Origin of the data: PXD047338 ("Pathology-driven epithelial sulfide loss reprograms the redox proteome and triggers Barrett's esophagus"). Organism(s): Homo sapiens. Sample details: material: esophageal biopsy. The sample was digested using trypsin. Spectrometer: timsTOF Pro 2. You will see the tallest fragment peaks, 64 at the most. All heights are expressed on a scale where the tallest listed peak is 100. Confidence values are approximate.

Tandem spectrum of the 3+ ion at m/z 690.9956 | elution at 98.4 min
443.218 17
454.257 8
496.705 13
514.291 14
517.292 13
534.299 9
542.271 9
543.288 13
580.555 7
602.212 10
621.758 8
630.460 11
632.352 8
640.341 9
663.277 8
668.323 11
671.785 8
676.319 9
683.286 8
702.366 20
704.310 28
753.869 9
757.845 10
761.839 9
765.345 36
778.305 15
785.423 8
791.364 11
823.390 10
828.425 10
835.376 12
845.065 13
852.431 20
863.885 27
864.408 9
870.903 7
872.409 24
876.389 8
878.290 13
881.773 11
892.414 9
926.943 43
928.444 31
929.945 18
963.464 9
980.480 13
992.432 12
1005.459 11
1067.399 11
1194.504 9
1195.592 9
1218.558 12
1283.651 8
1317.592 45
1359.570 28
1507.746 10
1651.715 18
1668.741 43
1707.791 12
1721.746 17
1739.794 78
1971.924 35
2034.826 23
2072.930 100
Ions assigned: 852.43: y7, 980.48: y8 +Q, 1218.56: y10 +D[+23.9581]V, 1317.59: y11 +V, 765.35: y13^2+ +PD, 872.41: y15^2+ +DV, 1971.92: y17 +DI, 443.22: b4, 992.43: b9, 963.46: y8-NH3, 863.89: y15-NH3^2+
ID: VDIDVPDVDVQGPDWHLK plus an aluminium ion in place of three protons (+23.958 Da), site not determined (90%)
Protein match: Neuroblast differentiation-associated protein AHNAK (AHNAK, Q09666)